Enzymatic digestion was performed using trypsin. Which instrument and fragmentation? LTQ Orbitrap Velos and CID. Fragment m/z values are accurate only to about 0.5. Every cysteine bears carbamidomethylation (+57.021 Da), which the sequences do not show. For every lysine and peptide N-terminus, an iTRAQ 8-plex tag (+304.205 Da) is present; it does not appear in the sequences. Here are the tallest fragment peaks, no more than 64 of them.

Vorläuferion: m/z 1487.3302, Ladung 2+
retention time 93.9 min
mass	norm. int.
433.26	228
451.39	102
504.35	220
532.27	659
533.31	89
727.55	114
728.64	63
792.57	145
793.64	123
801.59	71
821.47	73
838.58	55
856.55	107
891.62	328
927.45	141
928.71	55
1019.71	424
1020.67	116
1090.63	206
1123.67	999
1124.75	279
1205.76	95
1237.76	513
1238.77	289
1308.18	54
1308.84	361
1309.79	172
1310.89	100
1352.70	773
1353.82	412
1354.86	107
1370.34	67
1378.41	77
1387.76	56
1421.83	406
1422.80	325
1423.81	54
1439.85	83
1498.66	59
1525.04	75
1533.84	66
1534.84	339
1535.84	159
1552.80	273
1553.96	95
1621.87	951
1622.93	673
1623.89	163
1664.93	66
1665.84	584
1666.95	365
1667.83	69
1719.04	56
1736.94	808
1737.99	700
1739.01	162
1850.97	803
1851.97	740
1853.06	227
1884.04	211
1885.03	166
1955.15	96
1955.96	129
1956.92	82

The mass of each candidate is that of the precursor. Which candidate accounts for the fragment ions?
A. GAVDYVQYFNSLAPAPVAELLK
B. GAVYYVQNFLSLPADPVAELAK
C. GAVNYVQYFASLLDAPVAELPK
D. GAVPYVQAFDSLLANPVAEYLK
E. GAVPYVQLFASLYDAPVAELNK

Option D.

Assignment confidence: 0.99
Labelled peaks:
b2: 433.26
y1: 451.39
a3: 504.35
b3: 532.27
b3 isotope: 533.31
y3: 727.55
y3 isotope: 728.64
b5: 792.57
y4-H2O: 838.58
y4: 856.55
b6: 891.62
y5: 927.45
b7: 1019.71
b7 isotope: 1020.67
b8: 1090.63
y7: 1123.67
y7 isotope: 1124.75
y8 or b9: 1237.76
y9: 1308.84
y9 isotope: 1309.79
b10: 1352.70
b10 isotope: 1353.82
y10: 1421.83
y10 isotope: 1422.80
b11: 1439.85
y11: 1534.84
b12: 1552.80
b12 isotope: 1553.96
y12: 1621.87
y12 isotope: 1622.93
b13: 1665.84
b13 isotope: 1666.95
y13: 1736.94
y13 isotope: 1737.99
b15: 1850.97
b15 isotope: 1851.97
y14: 1884.04
y14 isotope: 1885.03
y15: 1955.15
y15 isotope: 1955.96